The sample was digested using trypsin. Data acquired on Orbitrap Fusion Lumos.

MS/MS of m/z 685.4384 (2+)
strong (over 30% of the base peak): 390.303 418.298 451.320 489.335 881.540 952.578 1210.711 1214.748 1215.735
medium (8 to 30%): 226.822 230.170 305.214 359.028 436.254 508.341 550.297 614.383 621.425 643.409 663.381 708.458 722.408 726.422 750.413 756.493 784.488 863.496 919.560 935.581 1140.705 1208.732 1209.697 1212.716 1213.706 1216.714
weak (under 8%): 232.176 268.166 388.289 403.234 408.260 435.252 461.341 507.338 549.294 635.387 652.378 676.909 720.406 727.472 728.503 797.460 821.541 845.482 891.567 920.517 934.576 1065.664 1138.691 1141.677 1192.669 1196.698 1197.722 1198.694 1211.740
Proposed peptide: (+304.21)-IAPGLYK(+304.21)
Match confidence: secure, 99%
PTMs: a TMTpro tag on the N-terminus and a TMTpro tag on K7
Molecular formula: C53[13C]14H110N10[15N]4O15
Monoisotopic mass: 1368.8626 Da
Precursor error: -0.3 ppm
Peak annotations:
  268.166 int. PGL
  305.214 tag ion
  390.303 a1+
  418.298 b1+
  451.320 y1+
  461.341 a2+
  489.335 b2+
  614.383 y2+
  643.409 b4+
  727.472 y3+
  728.503 a5+
  756.493 b5+
  784.488 y4+
  881.540 y5+
  891.567 a6+
  919.560 b6+
  952.578 y6+
Likely also present: (+304.21)-MNLSIGK(+304.21), 2+, precursor 685.92. Ions: y2+ 508.341, b2+ 550.297, y3+ 621.425, b3+ 663.381, y4+ 708.458, b4+ 750.413, y5+ 821.541, b5+ 863.496, b6+ 920.517, y6+ 935.581